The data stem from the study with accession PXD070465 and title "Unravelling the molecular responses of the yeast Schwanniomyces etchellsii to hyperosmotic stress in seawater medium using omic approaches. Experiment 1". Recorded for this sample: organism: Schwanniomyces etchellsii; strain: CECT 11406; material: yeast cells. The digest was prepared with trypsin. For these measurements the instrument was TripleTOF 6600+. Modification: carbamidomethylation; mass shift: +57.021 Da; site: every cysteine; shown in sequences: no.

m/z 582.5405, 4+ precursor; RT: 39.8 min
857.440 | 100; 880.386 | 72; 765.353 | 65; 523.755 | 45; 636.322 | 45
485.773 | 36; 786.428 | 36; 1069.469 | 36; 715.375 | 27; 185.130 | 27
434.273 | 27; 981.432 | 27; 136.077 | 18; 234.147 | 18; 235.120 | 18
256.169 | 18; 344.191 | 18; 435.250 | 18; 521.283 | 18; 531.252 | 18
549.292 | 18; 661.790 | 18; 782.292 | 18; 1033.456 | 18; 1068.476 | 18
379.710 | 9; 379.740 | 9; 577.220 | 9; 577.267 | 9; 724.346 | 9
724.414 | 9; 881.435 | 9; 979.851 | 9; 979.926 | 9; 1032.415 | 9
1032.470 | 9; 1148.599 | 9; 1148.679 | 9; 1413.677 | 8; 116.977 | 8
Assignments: y2 = 234.15 | y5 = 549.29 | y6 = 636.32 | y7 = 765.35 | y8 = 880.39 | y9 = 981.43 | y10 = 1068.48 | b4 = 531.25 | b6 = 715.38 | b7 = 786.43 | b8 = 857.44 | b9^2 = 485.77 | b10^2 = 521.28 | b17-NH3^2 = 881.44 | int. IA = 185.13
Rank 1: SWKEIAAAIAAFSTDESDLSSK
Probability: 0.99
Molecular formula: C102H159N25O37 | Mass error: +0.0 ppm | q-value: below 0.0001